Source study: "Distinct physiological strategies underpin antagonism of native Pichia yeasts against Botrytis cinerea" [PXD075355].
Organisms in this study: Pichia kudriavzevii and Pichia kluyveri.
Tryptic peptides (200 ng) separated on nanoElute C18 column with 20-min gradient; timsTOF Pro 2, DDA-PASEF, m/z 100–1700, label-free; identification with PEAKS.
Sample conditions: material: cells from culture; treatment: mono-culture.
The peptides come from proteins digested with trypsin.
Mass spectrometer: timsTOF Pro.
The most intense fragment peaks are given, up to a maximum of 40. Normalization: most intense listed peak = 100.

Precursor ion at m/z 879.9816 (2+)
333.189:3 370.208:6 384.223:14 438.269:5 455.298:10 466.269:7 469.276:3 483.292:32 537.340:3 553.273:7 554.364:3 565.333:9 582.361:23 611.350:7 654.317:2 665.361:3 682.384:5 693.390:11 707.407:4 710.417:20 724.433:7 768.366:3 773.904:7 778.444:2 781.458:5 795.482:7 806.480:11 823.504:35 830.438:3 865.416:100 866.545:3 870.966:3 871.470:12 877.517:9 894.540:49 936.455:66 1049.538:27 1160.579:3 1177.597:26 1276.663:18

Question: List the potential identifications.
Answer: VLGNVVQLAPNTGYASR, probability 99%

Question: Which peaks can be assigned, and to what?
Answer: 333.189 [y3], 370.208 [int GNVV], 384.223 [b4], 455.298 [a5], 466.269 [b5-NH3], 483.292 [b5], 553.273 [y5], 554.364 [a6], 565.333 [b6-NH3], 582.361 [b6], 654.317 [y6], 693.390 [b7-NH3], 710.417 [b7], 768.366 [y7], 773.904 [y15^2], 806.480 [b8-NH3], 823.504 [b8], 830.438 [y16^2], 865.416 [y8], 866.545 [a9], 870.966 [parent-H2O^2], 871.470 [parent-NH3^2], 877.517 [b9-NH3], 894.540 [b9], 936.455 [y9], 1049.538 [y10], 1160.579 [y11-NH3], 1177.597 [y11], 1276.663 [y12]

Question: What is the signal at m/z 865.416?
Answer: The ion y8 gives the peak at m/z 865.416; it corresponds to the last 8 residues (PNTGYASR), charge 1+.

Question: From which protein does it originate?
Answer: Mannan endo-1,6-alpha-mannosidase (DAPK24_008530, A0AAV5QZU4, Pichia kluyveri), residues 328 to 344.

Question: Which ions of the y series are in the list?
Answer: y3, y5, y6, y7, y8, y9, y10, y11, y12, y15 and y16.